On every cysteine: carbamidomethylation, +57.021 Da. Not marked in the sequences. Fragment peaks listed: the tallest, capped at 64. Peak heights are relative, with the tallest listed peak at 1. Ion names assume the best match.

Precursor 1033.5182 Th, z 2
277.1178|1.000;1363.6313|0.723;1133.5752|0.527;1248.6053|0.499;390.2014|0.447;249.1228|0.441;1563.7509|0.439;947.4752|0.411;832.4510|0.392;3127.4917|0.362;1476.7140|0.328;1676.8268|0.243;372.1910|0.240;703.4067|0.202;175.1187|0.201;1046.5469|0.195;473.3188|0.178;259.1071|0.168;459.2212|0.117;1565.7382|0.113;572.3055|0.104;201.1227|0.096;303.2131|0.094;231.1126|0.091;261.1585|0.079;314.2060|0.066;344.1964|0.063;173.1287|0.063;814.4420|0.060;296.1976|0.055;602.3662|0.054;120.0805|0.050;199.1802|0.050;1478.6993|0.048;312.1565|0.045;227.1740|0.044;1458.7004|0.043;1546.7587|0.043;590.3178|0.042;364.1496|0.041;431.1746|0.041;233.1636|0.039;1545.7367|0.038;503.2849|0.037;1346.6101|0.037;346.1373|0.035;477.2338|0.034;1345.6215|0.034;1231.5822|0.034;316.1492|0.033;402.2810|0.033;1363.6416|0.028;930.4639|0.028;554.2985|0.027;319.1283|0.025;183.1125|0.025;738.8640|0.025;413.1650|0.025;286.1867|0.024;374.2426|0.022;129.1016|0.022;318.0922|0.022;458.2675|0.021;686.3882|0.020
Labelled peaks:
y1 +R	175.12
y2 +K	303.21
y3 +V	402.28
y4 +A	473.32
y5 +E	602.37
y7 +ET	832.45
y8 +D	947.48
y9 +V	1046.55
y10 +S	1133.58
y11 +D	1248.61
y13 +LD	1476.71
y13++	738.86
y14 +S	1563.75
y15 +L	1676.83
b2 +EF	277.12
b3 +L	390.20
b4 +L	503.28
b5 +S	590.32
b6 +L	703.41
b12	1363.63
y2-NH3	286.19
y6-NH3	686.39
y7-H2O	814.44
y11-NH3	1231.58
y12-NH3	1346.61
y13-H2O	1458.70
y14-H2O	1545.74
b2-H2O	259.11
b3-H2O	372.19
b5-H2O	572.31
b12-H2O	1345.62
a2	249.12
LS-CO internal	173.13
LS-H2O internal	183.11
LL-CO internal	199.18
LS internal	201.12
LL internal	227.17
FL-CO internal	233.16
FL internal	261.16
LLS-H2O internal	296.20
LLS internal	314.21
SLD internal	316.15
DDS internal	318.09
FLL internal	374.24
SLDD internal	431.17
immonium F	120.08
Candidate: EFLLSLDDSVDETEAVKR
Reliability: near certain, 99%
Precursor mass error: +0.2 ppm
Explained intensity: 87%
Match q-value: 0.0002
Precursor neutral mass: 2065.022 Da
Order not shown by the fragments: E1-F2

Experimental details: The proteins had been digested by trypsin. The mass spectrometer was Orbitrap Fusion Lumos.